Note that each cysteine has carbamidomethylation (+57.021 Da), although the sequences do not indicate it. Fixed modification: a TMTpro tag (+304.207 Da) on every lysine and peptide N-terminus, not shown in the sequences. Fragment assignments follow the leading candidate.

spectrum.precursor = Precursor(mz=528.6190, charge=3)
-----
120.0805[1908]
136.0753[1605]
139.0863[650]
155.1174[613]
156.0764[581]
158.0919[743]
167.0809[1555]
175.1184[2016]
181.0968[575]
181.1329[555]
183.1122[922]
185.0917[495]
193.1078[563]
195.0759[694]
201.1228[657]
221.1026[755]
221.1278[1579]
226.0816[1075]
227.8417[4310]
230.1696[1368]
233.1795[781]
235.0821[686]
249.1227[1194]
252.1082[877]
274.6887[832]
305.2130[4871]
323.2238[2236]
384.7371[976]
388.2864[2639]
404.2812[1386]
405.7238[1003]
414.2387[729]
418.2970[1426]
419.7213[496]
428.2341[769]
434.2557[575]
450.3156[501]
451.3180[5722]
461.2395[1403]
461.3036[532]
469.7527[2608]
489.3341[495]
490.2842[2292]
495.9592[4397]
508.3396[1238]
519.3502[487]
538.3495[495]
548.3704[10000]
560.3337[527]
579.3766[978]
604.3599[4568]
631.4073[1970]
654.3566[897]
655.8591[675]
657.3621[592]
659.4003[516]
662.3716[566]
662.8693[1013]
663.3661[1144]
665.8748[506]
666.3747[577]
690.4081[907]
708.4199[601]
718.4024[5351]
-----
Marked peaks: 252.11 [internal NH] | 274.69 [y2++] | 305.21 [whole tag] | 384.74 [y4-H3PO4++] | 418.30 [b1+] | 419.72 [b5-NH3++] | 428.23 [b5++] | 451.32 [y1+] | 469.75 [b6-H3PO4++] | 489.33 [b2+] | 495.96 [precursor-H3PO4+++] | 548.37 [y2+] | 604.36 [b3+] | 631.41 [y3-H3PO4+] | 690.41 [a4+] | 718.40 [b4+]
Best hit: IADNHT(ph)PK
Match confidence: firm
Close rivals: -
Modified residues: phosphorylation on T6; Mass error: -0.9 ppm; Bond coverage: 7 of 7

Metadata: This sample is of Homo sapiens origin. Conditions of this sample: method: TMTpro 18-plex, Orbitrap HCD MS2. Protein cleavage by trypsin. Fragmented using HCD.